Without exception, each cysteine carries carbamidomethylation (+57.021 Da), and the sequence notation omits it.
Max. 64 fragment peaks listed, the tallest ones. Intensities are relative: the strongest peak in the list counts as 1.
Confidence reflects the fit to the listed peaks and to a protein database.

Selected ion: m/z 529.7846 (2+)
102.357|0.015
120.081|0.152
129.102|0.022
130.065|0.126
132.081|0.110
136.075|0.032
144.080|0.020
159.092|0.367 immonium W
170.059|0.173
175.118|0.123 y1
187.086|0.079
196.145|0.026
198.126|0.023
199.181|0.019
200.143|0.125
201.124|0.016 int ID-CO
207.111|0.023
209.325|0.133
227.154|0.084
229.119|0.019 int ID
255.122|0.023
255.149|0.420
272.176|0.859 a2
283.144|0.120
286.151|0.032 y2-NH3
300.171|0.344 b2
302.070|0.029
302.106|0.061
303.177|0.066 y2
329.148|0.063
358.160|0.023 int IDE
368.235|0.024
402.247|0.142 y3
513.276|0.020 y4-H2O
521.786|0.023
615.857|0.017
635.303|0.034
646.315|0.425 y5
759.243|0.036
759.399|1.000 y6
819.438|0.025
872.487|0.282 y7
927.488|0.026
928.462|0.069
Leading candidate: WLIDEVQR
Reliability: high, 99%
Modified residues: none
Formula: C48H75N13O14
Matched intensity: 64%
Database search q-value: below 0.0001
Protein: protein-serine/threonine phosphatase (BSQ49_07645, A0A3Q8CKI1)
Neutral mass: 1057.555 Da
Residues the ladder does not order: D4-E5

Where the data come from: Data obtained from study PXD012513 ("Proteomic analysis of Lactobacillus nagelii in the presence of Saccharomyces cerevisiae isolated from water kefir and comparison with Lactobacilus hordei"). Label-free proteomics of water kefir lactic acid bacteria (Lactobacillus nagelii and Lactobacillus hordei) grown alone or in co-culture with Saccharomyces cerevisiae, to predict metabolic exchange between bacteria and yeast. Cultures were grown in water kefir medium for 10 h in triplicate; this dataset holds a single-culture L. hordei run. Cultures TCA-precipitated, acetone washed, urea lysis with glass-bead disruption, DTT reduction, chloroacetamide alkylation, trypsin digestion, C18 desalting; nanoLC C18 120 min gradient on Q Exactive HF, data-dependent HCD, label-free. The proteins were cleaved with trypsin. Instrument and fragmentation method: Q Exactive HF, HCD.